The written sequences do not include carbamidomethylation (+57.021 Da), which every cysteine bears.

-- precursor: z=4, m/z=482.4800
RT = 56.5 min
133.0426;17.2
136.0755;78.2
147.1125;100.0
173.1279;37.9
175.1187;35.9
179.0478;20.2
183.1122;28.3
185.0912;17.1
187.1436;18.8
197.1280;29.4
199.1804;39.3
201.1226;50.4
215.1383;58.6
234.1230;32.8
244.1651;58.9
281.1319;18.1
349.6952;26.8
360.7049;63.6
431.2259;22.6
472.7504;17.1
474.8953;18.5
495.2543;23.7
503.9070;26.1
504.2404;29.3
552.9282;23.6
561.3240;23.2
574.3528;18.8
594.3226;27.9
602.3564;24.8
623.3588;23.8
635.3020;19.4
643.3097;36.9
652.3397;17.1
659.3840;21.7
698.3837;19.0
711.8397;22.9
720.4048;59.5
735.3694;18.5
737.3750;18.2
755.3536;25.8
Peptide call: (carb)-LNFSHGTHEYHAETIK
How sure: 99%
Close rivals: none found
Chemical formula: C85H123N25O27 | Calculated monoisotopic mass: 1925.9020 Da | Precursor error: -5.8 ppm | Matched intensity: 36% | Protein's organism: Homo sapiens | Observed mass: 1925.891 Da | Order taken from the database: L1-N2, G6-E9, A12-I15
Labelled peaks:
mz,ion
136.0755,imm(Y)
147.1125,y(1)+
349.6952,y(6)++
431.2259,y(7)++
474.8953,y(12)+++
503.9070,y(13)+++
504.2404,y(13)+++ M+1
552.9282,y(14)+++
561.3240,y(5)+
643.3097,y(11)++
698.3837,y(6)+
711.8397,y(12)++
755.3536,y(13)++

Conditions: The sample was obtained from Homo sapiens. Conditions of this sample: material: cultured cells; medium: RPMI 1640 with 10% fetal calf serum. Proteins were digested with trypsin. The fragmentation method was HCD.